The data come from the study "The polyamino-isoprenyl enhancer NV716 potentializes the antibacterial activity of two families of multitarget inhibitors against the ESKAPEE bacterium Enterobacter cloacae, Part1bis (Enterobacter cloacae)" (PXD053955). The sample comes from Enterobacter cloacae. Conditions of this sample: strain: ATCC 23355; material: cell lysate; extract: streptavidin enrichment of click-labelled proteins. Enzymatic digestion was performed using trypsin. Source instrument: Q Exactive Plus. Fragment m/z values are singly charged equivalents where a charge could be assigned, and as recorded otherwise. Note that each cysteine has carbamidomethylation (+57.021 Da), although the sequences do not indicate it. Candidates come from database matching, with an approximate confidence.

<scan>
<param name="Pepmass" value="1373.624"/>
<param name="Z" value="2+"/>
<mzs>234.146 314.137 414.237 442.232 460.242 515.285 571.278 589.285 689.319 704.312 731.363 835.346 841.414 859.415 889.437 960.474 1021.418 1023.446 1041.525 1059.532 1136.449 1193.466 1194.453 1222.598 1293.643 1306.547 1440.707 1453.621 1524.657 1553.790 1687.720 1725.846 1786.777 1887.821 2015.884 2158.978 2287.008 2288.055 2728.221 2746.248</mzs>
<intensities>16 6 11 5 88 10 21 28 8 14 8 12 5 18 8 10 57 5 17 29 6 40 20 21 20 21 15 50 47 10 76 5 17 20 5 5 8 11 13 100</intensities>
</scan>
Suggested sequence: GLKDTSEQTVYAFLGDGEMDEPESK
Conf.: 99%
Modified residues: none
Molecular formula: C117H180N28O46S
Share of listed intensity explained: 92%
Peak labels: y2 at 234.146 | PES internal at 314.137 | b4 at 414.237 | y4-H2O at 442.232 | y4 at 460.242 | b5 at 515.285 | y5-H2O at 571.278 | y5 at 589.285 | y6 at 704.312 | b7 at 731.363 | y7 at 835.346 | b8-H2O at 841.414 | b8 at 859.415 | b9 at 960.474 | y9 at 1021.418 | b10-H2O at 1041.525 | b10 at 1059.532 | y10 at 1136.449 | y11 at 1193.466 | b11 at 1222.598 | b12 at 1293.643 | y12 at 1306.547 | b13 at 1440.707 | y13 at 1453.621 | y14 at 1524.657 | b14 at 1553.790 | y15 at 1687.720 | b16 at 1725.846 | y16 at 1786.777 | y17 at 1887.821 | y18 at 2015.884 | b21 at 2287.008 | p at 2746.248